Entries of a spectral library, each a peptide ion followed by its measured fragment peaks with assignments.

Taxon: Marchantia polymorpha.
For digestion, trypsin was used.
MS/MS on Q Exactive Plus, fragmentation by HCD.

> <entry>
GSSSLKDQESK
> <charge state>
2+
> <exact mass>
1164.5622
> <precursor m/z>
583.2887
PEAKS
234.144 = 1000 = y2+
519.292 = 888
129.102 = 811 = y1-H2O+
734.363 = 573 = y6+
574.284 = 483 = prec-H2O++
147.113 = 433 = y1+
511.262 = 425 = y9++
606.274 = 384 = y5+
358.252 = 369
932.430 = 306 = b9+
847.451 = 306 = y7+
565.279 = 271
934.487 = 259 = y8+
357.250 = 244
565.770 = 206
145.061 = 197 = b2+
554.778 = 195 = y10++
248.160 = 194
301.114 = 190 = b4-H2O+
467.748 = 188 = y8++
1021.504 = 186 = y9+
474.226 = 183 = y4-NH3+
290.116 = 178
491.248 = 176 = y4+
214.083 = 169 = b3-H2O+
216.134 = 164 = y2-H2O+
365.218 = 153
130.087 = 143 = y1-NH3+
117.066 = 139 = a2+
675.333 = 121 = b7+
409.190 = 118
226.118 = 115
437.194 = 108
414.196 = 105 = b5-H2O+
294.182 = 102
395.229 = 93
175.119 = 89
283.103 = 86
682.718 = 86
458.749 = 83
501.235 = 82 = b10-H2O++
935.504 = 80
623.338 = 77
396.188 = 77
502.753 = 76 = y9-NH3++
120.081 = 76
258.144 = 75
432.208 = 75 = b5+
199.107 = 72
140.798 = 70
261.798 = 70
455.494 = 69
144.534 = 60
113.783 = 59
Certainty: 0.99